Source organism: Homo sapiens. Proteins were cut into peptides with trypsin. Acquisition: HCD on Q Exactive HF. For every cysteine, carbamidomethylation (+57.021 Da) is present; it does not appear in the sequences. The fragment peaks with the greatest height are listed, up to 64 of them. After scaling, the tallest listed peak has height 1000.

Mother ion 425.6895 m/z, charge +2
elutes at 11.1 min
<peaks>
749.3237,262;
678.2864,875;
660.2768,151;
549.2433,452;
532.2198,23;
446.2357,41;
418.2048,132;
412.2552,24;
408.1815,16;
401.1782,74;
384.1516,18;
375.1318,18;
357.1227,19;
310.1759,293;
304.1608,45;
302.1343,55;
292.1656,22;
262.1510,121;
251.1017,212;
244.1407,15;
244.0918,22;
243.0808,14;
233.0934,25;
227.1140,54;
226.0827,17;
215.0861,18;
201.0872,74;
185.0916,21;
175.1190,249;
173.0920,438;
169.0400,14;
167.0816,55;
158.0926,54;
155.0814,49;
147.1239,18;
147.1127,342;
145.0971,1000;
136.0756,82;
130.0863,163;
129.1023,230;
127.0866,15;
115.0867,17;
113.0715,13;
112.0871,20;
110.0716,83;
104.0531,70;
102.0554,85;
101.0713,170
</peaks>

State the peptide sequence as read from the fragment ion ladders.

The neutral mass is 849.364 Da for the 2+ precursor at m/z 425.6895.

Stepping through the y ions from the C-terminus, beginning from water plus a proton (19.018):
y1 175.1190: +156.1012 = R
y2 304.1608: +129.0418 = E
y3 418.2048: +114.0440 = N
y4 549.2433: +131.0385 = M
y5 678.2864: +129.0431 = E
y6 749.3237: +71.0373 = A
From the final y ion to the full peptide (MH+): 101.05 = T

Start at 1.007 (a proton) and follow the b series from the N-terminus:
b2 173.0920: +172.0847 = a gap, perhaps A + T
b3 302.1343: +129.0423 = E

TAEMNER matches; calculated mass 849.365 Da.

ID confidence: 0.99
Peak annotations: immonium E = 102.0554; immonium M = 104.0531; immonium R-NH3 = 112.0871; a2 = 145.0971; b2-H2O = 155.0814; y1-NH3 = 158.0926; b2 = 173.0920; y1 = 175.1190; int. AE = 201.0872; int. NE-H2O = 226.0827; int. NE = 244.0918; b3 = 302.1343; y2 = 304.1608; int. EMN-H2O = 357.1227; int. EMN = 375.1318; y3-NH3 = 401.1782; y3 = 418.2048; y4-NH3 = 532.2198; y4 = 549.2433; y5-H2O = 660.2768; y5 = 678.2864; y6 = 749.3237